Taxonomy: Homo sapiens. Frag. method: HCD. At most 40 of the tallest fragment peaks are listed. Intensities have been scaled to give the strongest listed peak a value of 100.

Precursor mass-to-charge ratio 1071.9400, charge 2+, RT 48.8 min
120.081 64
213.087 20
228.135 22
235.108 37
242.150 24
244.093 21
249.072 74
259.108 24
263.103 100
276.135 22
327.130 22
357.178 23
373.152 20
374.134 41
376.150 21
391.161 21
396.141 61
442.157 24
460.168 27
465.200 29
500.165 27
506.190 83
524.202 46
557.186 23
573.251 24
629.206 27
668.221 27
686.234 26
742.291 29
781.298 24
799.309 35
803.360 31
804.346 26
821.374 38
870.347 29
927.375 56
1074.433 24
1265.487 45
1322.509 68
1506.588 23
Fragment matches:
- 249.072: y2 +DD
- 396.141: y3 +F
- 524.202: y4 +Q
- 1265.487: y11
- 1322.509: y12 +G
- 228.135: b2 +IN
- 357.178: b3 +E
- 573.251: b5 +TD
- 821.374: b7 +TF
- 1506.588: b14
- 506.190: y4-H2O
- 803.360: b7-H2O
- 804.346: b7-NH3
- 235.108: int. FD-CO
- 242.150: int. IQ
- 244.093: int. NE
- 263.103: int. FD
- 276.135: int. QF
- 327.130: int. GPGD
- 391.161: int. QFD
- 460.168: int. NETD
- 465.200: int. TDTF
- 500.165: int. PGDDD
- 629.206: int. PGDDDE
- 120.081: imm(F)
Match: INETDTFGPGDDDEIQFDD
Probability: 99%
Modifications: none
Error: +4.9 ppm
Bond coverage: 9 of 18
Precursor neutral mass: 2141.865 Da
Order not fixed by the main ion series: I1-N2, T4-D5, T6-F7, P9-E14